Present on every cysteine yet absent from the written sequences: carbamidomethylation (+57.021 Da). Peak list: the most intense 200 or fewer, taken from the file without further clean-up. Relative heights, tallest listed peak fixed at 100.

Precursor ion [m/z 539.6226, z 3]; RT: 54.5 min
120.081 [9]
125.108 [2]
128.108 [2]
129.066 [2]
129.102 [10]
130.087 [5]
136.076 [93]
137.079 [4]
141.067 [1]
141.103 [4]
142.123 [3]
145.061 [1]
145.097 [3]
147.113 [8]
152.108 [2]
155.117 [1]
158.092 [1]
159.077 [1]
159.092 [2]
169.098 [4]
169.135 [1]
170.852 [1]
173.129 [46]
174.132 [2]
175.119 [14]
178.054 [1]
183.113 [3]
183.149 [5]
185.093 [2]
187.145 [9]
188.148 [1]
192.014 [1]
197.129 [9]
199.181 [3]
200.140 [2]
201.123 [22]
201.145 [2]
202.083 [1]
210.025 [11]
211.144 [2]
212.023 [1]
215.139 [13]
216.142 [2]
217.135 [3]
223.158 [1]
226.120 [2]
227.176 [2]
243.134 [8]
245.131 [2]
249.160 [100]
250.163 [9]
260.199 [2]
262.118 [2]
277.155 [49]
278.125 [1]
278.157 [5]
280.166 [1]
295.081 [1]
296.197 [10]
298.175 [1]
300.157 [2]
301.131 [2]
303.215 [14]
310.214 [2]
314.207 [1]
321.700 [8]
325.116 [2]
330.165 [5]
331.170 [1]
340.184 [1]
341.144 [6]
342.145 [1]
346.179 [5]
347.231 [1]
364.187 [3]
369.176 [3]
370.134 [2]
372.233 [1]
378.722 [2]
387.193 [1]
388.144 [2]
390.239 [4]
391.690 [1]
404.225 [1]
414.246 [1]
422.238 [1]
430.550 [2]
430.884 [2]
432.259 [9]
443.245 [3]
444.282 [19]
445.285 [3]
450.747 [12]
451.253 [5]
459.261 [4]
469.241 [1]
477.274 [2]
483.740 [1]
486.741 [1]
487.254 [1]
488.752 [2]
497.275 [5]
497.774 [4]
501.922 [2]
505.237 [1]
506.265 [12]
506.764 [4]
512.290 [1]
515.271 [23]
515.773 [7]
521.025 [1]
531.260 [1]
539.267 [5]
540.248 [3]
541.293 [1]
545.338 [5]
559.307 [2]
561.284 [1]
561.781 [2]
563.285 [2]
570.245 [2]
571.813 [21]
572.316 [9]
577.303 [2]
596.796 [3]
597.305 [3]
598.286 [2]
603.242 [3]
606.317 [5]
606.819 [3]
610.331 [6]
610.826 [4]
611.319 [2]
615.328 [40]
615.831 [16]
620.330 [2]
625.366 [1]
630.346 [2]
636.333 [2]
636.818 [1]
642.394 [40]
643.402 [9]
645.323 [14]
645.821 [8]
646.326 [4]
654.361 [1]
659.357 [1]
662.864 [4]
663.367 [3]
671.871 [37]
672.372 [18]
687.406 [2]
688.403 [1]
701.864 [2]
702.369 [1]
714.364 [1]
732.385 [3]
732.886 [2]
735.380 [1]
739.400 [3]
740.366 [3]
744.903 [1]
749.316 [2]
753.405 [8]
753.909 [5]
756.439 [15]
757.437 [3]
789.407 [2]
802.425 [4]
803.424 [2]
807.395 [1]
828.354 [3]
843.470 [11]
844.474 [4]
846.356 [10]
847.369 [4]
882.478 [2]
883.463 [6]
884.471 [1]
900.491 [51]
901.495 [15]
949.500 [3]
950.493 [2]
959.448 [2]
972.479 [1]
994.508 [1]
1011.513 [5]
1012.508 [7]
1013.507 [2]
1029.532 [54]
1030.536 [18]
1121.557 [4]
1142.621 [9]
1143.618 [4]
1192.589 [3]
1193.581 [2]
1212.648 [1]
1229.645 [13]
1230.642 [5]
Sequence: LTIPAGDFN(deam)KDPSIK
Conf.: probable
Mods: deamidation on N9
Elemental formula: C73H117N17O24
Theoretical neutral mass: 1615.8457 Da
Error: +0.1 ppm
Explained intensity: 12%
Backbone bonds with an ion: 12 of 14
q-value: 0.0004
Precursor neutral mass: 1615.846 Da
Residues the ladder does not order: L1-T2, G6-D7
Fragment annotation: imm F 120.081, y1-H2O 129.102, y1-NH3 130.087, y1 147.113, a2 187.145, a2 iso1 188.148, b2-H2O 197.129, b2 215.139, b2 iso1 216.142, y2 260.199, b3-H2O 310.214, y3 347.231, y12^3 430.550, y12^3 iso1 430.884, y4 444.282, y4 iso1 445.285, y5-H2O 541.293, y5 559.307, y10^2 561.284, y11^2 596.796, y12^2 645.323, y12^2 iso1 645.821, y12^2 iso2 646.326, y6 687.406, y6 iso1 688.403, y13^2 701.864, y13^2 iso1 702.369, y7 802.425, y7 iso1 803.424, y8 949.500, y10 1121.557, y11 1192.589

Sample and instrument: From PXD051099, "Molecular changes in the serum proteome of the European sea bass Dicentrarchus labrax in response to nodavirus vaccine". The sample under study is from Dicentrarchus labrax. The study characterises the serum proteome of European sea bass by shotgun proteomics and compares serum from fish vaccinated against red-spotted grouper nervous necrosis nodavirus (RGNNV) with serum from unvaccinated fish. Recorded for this sample: material: blood serum. The peptides result from digestion with trypsin. Which instrument? Orbitrap Exploris 480.